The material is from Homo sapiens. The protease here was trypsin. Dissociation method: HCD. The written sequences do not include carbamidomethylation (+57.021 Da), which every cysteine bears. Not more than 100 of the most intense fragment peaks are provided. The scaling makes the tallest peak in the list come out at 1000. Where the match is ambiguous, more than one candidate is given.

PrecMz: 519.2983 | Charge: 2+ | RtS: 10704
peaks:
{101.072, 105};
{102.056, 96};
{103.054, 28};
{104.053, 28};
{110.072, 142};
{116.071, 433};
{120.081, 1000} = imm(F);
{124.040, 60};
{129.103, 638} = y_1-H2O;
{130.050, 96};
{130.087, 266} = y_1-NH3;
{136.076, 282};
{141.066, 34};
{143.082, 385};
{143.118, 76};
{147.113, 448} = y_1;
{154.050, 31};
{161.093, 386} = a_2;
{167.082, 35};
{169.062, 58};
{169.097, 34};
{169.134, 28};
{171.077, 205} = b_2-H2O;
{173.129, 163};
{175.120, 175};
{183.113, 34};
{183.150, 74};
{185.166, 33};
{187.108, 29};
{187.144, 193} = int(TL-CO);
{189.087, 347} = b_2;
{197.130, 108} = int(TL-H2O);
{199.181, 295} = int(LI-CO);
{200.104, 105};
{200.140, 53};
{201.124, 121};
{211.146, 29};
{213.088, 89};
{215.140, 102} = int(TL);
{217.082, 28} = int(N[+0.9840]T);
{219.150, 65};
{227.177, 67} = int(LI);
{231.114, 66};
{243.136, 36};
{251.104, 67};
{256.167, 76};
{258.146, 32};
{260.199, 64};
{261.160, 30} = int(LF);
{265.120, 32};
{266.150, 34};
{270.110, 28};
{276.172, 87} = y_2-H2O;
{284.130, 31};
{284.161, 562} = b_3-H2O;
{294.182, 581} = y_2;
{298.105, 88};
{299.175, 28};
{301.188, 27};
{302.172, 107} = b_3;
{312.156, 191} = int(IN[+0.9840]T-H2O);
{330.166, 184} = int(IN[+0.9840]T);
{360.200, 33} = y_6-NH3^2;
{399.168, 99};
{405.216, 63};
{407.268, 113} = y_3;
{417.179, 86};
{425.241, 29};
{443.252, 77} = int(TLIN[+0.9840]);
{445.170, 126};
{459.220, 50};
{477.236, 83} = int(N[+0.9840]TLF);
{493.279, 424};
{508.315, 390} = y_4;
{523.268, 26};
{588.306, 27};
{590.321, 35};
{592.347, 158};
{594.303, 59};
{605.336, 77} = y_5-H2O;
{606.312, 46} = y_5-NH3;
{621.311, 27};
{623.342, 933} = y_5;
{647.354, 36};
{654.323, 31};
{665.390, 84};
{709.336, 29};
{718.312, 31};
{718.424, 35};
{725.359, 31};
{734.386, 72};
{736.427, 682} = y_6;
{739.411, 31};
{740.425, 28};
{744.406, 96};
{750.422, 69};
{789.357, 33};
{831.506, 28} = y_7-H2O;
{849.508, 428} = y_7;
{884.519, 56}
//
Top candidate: STLIN[+0.9840]TLFK (very strong, 99%)
PTMs: deamidation on N5
Precursor mass error: +1.5 ppm
Matched intensity: 62%
Cleavages seen: 7 of 8
Taxon: Homo sapiens
Neutral mass: 1036.582 Da